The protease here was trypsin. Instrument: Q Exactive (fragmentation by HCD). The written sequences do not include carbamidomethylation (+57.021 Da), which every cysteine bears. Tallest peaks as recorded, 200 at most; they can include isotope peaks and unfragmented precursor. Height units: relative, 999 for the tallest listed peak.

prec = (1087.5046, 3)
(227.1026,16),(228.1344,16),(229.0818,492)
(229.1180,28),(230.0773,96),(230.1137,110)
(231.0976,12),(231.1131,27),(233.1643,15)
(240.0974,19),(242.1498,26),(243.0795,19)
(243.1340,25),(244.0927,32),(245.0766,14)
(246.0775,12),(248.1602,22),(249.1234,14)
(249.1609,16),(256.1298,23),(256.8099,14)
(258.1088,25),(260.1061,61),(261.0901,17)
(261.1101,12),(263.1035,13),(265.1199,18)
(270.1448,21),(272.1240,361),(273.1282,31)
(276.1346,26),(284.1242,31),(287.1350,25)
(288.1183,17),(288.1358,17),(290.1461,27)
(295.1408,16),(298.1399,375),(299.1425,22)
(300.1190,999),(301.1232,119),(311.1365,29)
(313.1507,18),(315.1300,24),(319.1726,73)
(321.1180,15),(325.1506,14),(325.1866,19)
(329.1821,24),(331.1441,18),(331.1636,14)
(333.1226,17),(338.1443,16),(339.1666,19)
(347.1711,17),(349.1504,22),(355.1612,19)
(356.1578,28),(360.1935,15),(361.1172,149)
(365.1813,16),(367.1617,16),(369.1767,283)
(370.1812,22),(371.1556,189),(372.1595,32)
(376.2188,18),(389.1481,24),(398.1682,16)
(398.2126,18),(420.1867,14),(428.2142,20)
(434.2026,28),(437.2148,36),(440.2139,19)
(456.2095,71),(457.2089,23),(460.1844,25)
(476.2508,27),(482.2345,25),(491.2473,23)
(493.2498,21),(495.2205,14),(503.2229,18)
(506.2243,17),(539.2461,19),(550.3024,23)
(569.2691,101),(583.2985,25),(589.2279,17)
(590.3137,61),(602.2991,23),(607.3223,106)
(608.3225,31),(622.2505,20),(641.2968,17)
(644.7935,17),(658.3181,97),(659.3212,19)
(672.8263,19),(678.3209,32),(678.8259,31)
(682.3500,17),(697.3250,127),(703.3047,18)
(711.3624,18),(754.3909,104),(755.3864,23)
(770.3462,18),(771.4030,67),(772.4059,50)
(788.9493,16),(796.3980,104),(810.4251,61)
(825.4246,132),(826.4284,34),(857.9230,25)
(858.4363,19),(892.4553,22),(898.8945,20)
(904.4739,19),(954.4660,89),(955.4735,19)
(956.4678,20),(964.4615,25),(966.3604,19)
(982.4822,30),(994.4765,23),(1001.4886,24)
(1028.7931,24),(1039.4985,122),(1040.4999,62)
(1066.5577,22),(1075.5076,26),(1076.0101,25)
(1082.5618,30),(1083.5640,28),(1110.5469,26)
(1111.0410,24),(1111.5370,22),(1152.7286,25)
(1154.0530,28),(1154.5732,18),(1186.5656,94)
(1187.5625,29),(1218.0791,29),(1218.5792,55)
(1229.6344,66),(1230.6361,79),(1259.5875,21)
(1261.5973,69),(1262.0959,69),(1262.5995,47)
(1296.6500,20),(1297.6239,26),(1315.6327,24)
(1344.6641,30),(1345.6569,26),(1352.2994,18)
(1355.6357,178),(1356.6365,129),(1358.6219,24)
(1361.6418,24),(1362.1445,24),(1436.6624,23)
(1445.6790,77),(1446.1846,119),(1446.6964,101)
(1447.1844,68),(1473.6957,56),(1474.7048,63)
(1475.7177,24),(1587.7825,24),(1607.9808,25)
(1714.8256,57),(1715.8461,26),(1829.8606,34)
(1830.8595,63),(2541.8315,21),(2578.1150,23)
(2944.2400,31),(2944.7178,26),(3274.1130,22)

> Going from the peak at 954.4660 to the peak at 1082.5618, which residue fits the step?
Gap 128.0958: lysine (K), residue mass 128.0950.

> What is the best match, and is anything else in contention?
[+42.0106]-ADAAPAEASGASAFTADQIEDFKEAFGLFDR, probability 0.99

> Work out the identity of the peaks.
229.08 → b2
230.11 → internal ASA
231.11 → internal FT-H2O
242.15 → internal QI
243.13 → internal IE
244.09 → internal DQ
245.08 → internal ED
249.12 → internal FT
258.11 → internal DAA
263.10 → internal DF
272.12 → a3
273.13 → a3 isotope
276.13 → internal AFG
287.14 → internal ASGA
288.12 → internal EAS
290.15 → y2
298.14 → internal PAE
299.14 → internal PAE isotope
300.12 → b3
301.12 → b3 isotope
315.13 → internal ADQ
329.18 → internal KEA
355.16 → internal DAAP
369.18 → internal APAE
370.18 → internal APAE isotope
371.16 → b4
372.16 → b4 isotope
420.19 → y3-NH3
428.21 → internal ADQI
437.21 → y3
456.21 → internal PAEAS
457.21 → internal PAEAS isotope
476.25 → internal FKEA
539.25 → b6
550.30 → y4
607.32 → y5
608.32 → y5 isotope
672.83 → y11²⁺
754.39 → y6
825.42 → y7
826.43 → y7 isotope
857.92 → y14²⁺
954.47 → y8
955.47 → y8 isotope
1001.49 → y17²⁺
1082.56 → y9
1083.56 → y9 isotope
1110.55 → y19²⁺
1111.04 → y19²⁺ isotope
1111.54 → y19²⁺ 2nd isotope
1154.05 → y20²⁺
1218.08 → y22²⁺
1218.58 → y22²⁺ isotope
1229.63 → y10
1230.64 → y10 isotope
1261.60 → y23²⁺
1262.10 → y23²⁺ isotope
1262.60 → y23²⁺ 2nd isotope
1344.66 → y11
1345.66 → y11 isotope
1361.64 → y25²⁺
1362.14 → y25²⁺ isotope
1436.66 → y27-H2O²⁺
1445.68 → y27²⁺
1446.18 → y27²⁺ isotope
1446.70 → y27²⁺ 2nd isotope
1473.70 → y12
1474.70 → y12 isotope
1475.72 → y12 2nd isotope
1714.83 → y14
1829.86 → y15
1830.86 → y15 isotope